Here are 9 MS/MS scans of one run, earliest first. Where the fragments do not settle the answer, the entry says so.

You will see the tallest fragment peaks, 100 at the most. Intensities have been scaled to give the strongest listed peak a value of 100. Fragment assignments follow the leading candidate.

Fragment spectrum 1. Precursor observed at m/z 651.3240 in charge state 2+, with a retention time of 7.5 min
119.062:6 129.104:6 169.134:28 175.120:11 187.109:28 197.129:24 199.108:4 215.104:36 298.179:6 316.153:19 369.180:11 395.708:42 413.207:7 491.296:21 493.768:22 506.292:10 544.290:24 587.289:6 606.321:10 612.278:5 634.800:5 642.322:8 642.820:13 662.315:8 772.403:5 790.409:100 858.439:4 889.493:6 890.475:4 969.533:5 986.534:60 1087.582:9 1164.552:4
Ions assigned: 175.12 = y1, 544.29 = y5, 986.53 = y9, 493.77 = y9²⁺, 642.32 = precursor-H2O²⁺, 642.82 = precursor-NH3²⁺
Top candidate: AEDIIESGQSPR
Estimated confidence: favoured
Runners-up: nothing close

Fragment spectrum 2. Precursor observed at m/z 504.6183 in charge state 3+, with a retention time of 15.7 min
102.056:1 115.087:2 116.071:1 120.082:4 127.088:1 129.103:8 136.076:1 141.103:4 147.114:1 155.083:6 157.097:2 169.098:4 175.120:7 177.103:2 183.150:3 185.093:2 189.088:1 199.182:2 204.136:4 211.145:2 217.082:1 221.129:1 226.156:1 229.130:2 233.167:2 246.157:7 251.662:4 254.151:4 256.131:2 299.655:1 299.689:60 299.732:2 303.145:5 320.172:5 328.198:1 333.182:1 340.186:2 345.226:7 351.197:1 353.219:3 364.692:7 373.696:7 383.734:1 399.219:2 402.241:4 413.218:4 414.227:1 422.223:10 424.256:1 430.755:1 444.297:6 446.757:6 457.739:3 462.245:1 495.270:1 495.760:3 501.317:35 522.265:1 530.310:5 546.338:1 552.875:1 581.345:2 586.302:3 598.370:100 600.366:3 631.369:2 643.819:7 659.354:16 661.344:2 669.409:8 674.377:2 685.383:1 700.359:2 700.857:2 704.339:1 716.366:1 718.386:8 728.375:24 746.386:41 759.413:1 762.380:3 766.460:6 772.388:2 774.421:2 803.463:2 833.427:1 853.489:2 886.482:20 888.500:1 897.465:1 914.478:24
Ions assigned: 175.12 = y1, 246.16 = y2, 345.23 = y3, 444.30 = y4, 501.32 = y5, 598.37 = y6, 299.69 = y6²⁺, 669.41 = y7, 766.46 = y8, 383.73 = y8²⁺, 853.49 = y9, 320.17 = b2, 530.31 = b4, 659.35 = b5, 746.39 = b6, 373.70 = b6²⁺, 422.22 = b7²⁺, 914.48 = b8, 457.74 = b8²⁺, 229.13 = y2-NH3, 328.20 = y3-NH3, 581.35 = y6-NH3, 303.15 = b2-NH3, 399.22 = b3-H2O, 728.38 = b6-H2O, 364.69 = b6-H2O²⁺, 413.22 = b7-H2O²⁺, 718.39 = a6, 886.48 = a8, 127.09 = int(PG-CO), 129.10 = int(GV-CO), 141.10 = int(PA-CO), 155.08 = int(PG), 157.10 = int(GV), 169.10 = int(PA), 183.15 = int(PI-CO), 185.09 = int(SP), 189.09 = int(ES-CO), 211.15 = int(PI), 217.08 = int(ES), 254.15 = int(PGV), 256.13 = int(SPA), 340.19 = int(PIE), 353.22 = int(PGVV), 424.26 = int(PGVVA), 102.06 = imm(E), 136.08 = imm(Y)
Top candidate: YRPIESPAPGVVAR
Estimated confidence: secure
Runners-up: nothing close
Mods: none; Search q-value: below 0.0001; Organism: Acididesulfobacillus acetoxydans

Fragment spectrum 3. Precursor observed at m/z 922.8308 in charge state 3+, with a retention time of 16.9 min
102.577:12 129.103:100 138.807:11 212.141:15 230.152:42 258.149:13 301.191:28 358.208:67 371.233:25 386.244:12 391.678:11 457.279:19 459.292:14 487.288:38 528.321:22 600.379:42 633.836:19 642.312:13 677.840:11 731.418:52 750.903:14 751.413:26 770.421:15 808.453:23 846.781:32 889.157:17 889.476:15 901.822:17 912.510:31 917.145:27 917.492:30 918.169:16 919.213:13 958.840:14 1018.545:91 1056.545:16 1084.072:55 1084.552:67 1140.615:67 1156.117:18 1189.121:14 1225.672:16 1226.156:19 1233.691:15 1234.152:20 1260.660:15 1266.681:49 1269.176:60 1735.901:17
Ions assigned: 301.19 = y3, 358.21 = y4, 457.28 = y5, 528.32 = y6, 912.51 = y10, 1266.68 = y13, 633.84 = y13²⁺, 1018.55 = y20²⁺, 1084.07 = y21²⁺, 1140.62 = y22²⁺, 1225.67 = y24²⁺, 1269.18 = y25²⁺, 889.16 = y26³⁺, 230.15 = b2, 487.29 = b5, 600.38 = b6, 731.42 = b7, 750.90 = b14²⁺, 129.10 = y1-H2O, 1260.66 = y25-NH3²⁺, 212.14 = b2-H2O, 917.15 = precursor-NH3³⁺, 258.15 = int(KE), 371.23 = int(SGII), 386.24 = int(KEK), 642.31 = int(PDTAKE)
Top candidate: TKSGIIMPDTAKEKPQEGEVVAVGPGK
Estimated confidence: probable
Runners-up: nothing close
Mods: none; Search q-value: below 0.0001; Organism: Acididesulfobacillus acetoxydans

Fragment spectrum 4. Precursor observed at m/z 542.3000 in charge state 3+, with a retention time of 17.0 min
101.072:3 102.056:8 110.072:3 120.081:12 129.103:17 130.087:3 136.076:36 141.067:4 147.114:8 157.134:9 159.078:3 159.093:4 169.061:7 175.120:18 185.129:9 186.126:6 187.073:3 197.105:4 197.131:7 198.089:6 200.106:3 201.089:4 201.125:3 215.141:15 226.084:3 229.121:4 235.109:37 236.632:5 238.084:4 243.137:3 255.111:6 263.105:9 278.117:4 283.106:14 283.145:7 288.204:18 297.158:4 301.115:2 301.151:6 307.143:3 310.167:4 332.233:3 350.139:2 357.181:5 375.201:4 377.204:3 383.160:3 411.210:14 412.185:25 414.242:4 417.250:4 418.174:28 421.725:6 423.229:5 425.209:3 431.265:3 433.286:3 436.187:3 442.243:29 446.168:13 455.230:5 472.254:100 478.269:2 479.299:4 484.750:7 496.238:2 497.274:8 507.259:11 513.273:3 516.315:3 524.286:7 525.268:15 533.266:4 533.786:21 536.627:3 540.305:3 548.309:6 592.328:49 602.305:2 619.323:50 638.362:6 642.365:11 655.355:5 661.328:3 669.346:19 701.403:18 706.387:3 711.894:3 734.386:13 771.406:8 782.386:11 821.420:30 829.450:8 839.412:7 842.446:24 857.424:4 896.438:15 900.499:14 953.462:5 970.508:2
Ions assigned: 175.12 = y1, 288.20 = y2, 417.25 = y3, 592.33 = y10²⁺, 706.39 = y12²⁺, 442.24 = b4, 638.36 = b6, 540.31 = b10²⁺, 669.35 = b12²⁺, 857.42 = y7-NH3, 970.51 = y8-NH3, 197.11 = b2-NH3, 536.63 = precursor-NH3³⁺, 102.06 = imm(E)
Top candidate: GRLDPVIGRDEEIR
Estimated confidence: secure
Runners-up: nothing close
Mods: none; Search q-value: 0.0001; Organism: Acididesulfobacillus acetoxydans
Further peaks fit a co-eluting peptide: EGGGYFPAER, charge 2, m/z 541.75; its peaks: 187.07 = b2, 301.12 = b4, 375.20 = y3, 472.25 = y4, 619.32 = y5, 782.39 = y6, 839.41 = y7

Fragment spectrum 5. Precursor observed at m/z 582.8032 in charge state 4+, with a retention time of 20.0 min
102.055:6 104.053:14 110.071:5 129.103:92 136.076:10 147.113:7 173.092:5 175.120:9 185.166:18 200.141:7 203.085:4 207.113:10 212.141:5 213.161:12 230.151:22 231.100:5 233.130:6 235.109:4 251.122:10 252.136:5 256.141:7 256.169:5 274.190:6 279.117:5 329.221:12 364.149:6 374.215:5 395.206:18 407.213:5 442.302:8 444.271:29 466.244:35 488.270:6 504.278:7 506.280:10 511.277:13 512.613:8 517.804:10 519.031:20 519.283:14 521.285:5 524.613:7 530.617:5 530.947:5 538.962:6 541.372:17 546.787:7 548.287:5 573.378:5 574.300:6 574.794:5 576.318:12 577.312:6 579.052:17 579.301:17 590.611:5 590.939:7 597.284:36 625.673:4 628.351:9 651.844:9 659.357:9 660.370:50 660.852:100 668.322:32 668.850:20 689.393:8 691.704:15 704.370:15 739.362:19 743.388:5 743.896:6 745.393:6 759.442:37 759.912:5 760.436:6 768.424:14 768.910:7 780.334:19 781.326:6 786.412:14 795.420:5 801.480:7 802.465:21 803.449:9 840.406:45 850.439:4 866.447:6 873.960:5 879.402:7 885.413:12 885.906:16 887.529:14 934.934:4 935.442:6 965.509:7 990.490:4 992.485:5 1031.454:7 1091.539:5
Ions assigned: 175.12 = y1, 395.21 = y3, 466.24 = y4, 597.28 = y5, 668.32 = y6, 739.36 = y7, 840.41 = y8, 230.15 = b2, 329.22 = b3, 442.30 = b4, 541.37 = b5, 660.85 = b13²⁺, 795.42 = b16²⁺, 530.62 = b16³⁺, 990.49 = y10-H2O, 885.41 = y18-H2O²⁺, 885.91 = y18-NH3²⁺, 935.44 = y19-NH3²⁺, 212.14 = b2-H2O, 651.84 = b13-H2O²⁺, 786.41 = b16-H2O²⁺, 104.05 = imm(M), 110.07 = imm(H), 136.08 = imm(Y), 530.95 = b16³⁺ isotope
Top candidate: TKVIVPDSAHGTNPATAAMAGYR
Estimated confidence: secure
Runners-up: nothing close
Mods: none; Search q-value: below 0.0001; Organism: Acididesulfobacillus acetoxydans
Further peaks fit a co-eluting peptide: MFKVGVTEVR, charge 2, m/z 583.33; its peaks: 274.19 = y2, 279.12 = b2, 407.21 = b3, 504.28 = y4, 506.28 = b4, 660.37 = y6, 759.44 = y7, 887.53 = y8

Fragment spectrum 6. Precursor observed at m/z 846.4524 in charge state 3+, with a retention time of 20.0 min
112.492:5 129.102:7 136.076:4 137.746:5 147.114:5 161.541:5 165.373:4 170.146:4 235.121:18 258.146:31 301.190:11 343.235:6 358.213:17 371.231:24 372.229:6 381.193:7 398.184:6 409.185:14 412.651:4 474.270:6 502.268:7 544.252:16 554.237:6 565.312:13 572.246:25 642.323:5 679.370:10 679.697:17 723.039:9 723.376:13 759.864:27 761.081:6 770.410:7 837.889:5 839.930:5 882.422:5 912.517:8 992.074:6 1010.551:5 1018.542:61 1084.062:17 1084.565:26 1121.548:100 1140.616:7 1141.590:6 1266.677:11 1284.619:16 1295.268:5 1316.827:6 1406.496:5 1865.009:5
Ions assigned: 147.11 = y1, 301.19 = y3, 358.21 = y4, 912.52 = y10, 1266.68 = y13, 1018.54 = y20²⁺, 1084.06 = y21²⁺, 1140.62 = y22²⁺, 258.15 = b3, 371.23 = b4, 502.27 = b5, 129.10 = y1-H2O, 343.24 = a4, 1084.57 = y21²⁺ isotope
Top candidate: SGIIMPDTAKEKPQEGEVVAVGPGK
Estimated confidence: probable
Runners-up: nothing close
Mods: none; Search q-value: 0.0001; Organism: Acididesulfobacillus acetoxydans
Further peaks fit a co-eluting peptide: SSPHYPAAAMDGYAVR, charge 2, m/z 846.90; its peaks: 409.19 = b4, 565.31 = y5, 572.25 = b5, 882.42 = b9, 1121.55 = y11, 1284.62 = y12

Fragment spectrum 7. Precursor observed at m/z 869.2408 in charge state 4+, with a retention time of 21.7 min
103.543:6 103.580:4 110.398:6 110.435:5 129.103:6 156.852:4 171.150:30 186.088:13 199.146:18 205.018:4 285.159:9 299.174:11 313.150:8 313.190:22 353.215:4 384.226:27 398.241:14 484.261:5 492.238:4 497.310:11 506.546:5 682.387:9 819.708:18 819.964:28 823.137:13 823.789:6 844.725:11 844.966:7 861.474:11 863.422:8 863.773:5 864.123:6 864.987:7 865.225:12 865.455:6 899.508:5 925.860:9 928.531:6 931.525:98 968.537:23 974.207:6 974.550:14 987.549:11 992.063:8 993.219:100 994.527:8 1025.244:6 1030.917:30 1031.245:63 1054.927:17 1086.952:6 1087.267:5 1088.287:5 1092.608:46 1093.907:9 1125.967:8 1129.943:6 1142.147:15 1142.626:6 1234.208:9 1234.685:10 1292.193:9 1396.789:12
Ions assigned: 992.06 = y18²⁺, 1234.21 = y23²⁺, 823.14 = y23³⁺, 861.47 = y24³⁺, 1396.79 = y26²⁺, 931.53 = y26³⁺, 974.21 = y27³⁺, 993.22 = y28³⁺, 1030.92 = y29³⁺, 1092.61 = y31³⁺, 819.71 = y31⁴⁺, 199.15 = b2, 313.19 = b3, 384.23 = b4, 497.31 = b5, 682.39 = b7, 171.15 = a2, 864.99 = precursor-NH3⁴⁺, 186.09 = int(NA), 285.16 = int(VNA), 299.17 = int(NAL), 398.24 = int(VNAL), 819.96 = y31⁴⁺ isotope, 974.55 = y27³⁺ isotope, 1031.25 = y29³⁺ isotope
Top candidate: VVNALGQPIDGKGEIKTNKYRPIESPAPGVVAR
Estimated confidence: probable
Runners-up: nothing close
Mods: none; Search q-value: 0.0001; Organism: Acididesulfobacillus acetoxydans

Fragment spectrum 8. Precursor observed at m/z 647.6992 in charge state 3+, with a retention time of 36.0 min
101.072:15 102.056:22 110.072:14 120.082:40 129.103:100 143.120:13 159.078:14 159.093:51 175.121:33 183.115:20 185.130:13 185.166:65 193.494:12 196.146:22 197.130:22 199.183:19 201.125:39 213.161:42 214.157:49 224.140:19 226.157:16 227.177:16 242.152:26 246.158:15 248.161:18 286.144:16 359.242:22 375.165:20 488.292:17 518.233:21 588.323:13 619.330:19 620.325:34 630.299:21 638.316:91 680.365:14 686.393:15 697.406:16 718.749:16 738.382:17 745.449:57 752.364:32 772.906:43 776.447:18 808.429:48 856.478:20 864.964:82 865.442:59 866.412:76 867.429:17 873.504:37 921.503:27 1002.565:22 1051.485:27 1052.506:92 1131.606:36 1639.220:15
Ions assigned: 1002.57 = y8, 1131.61 = y9, 772.91 = y13²⁺, 808.43 = y14²⁺, 864.96 = y15²⁺, 921.50 = y16²⁺, 213.16 = b2, 129.10 = y1-H2O, 680.37 = b7-NH3, 185.17 = a2, 101.07 = imm(Q), 102.06 = imm(E)
Top candidate: VLLAADNIEQELTDRLK
Estimated confidence: probable
Runners-up: nothing close
Mods: none; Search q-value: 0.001; Organism: Acididesulfobacillus acetoxydans

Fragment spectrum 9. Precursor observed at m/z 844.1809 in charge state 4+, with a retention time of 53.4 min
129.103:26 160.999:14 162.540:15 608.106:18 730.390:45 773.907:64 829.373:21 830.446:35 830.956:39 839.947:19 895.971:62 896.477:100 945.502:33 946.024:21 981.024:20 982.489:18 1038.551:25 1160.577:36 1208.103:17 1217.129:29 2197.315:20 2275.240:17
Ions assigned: 730.39 = y14²⁺, 773.91 = y15²⁺, 830.45 = y16²⁺, 895.97 = y17²⁺, 945.50 = y18²⁺, 981.02 = y19²⁺, 829.37 = b9, 1208.10 = y24-NH3²⁺, 896.48 = y17²⁺ isotope
Top candidate: AEASDVANAILDGADAVMLSGETAAGRFPVEAVR
Estimated confidence: uncertain
Runners-up: nothing close

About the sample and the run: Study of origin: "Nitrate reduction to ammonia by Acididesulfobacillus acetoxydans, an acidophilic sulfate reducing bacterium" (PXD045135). Species sampled: Acididesulfobacillus acetoxydans. Digestion: trypsin. Peptides were fragmented with HCD and the spectra were recorded on Orbitrap Exploris 480.